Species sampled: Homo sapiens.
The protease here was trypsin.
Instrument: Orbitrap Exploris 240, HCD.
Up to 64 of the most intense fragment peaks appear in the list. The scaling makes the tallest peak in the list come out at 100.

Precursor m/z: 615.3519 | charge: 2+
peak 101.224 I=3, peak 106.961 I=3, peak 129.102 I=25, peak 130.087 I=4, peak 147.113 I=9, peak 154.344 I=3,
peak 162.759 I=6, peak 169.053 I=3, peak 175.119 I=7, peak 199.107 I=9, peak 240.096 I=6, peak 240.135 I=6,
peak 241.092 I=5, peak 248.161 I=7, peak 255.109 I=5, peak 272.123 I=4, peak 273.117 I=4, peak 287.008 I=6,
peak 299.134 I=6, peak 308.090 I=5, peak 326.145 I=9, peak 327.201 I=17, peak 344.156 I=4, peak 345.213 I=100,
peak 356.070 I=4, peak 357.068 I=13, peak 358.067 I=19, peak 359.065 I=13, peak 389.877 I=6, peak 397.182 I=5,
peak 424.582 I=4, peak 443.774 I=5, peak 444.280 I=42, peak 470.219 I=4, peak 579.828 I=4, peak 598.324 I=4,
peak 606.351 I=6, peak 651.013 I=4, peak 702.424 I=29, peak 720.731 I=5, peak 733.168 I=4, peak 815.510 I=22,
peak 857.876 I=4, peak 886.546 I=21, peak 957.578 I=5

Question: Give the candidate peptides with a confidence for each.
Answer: AGGSAALSPSKKR
Est. probability: 0.99

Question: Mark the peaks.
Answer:
m/z 175.119: y1 +R
m/z 702.424: y6
m/z 815.510: y7 +L
m/z 886.546: y8 +A
m/z 443.774: y8²⁺
m/z 957.578: y9 +A
m/z 579.828: y12²⁺ +GGS
m/z 273.117: b4
m/z 344.156: b5 +A
m/z 255.109: b4-H2O
m/z 326.145: b5-H2O
m/z 397.182: b6-H2O
m/z 606.351: prec-H2O²⁺
m/z 272.123: int SPS

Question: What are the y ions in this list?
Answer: y1, y6, y7, y8, y9 and y12.

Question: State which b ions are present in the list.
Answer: b4 and b5.

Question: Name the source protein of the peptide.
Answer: Histone H1.10 (H1-10, Q92522), residues 24 to 36.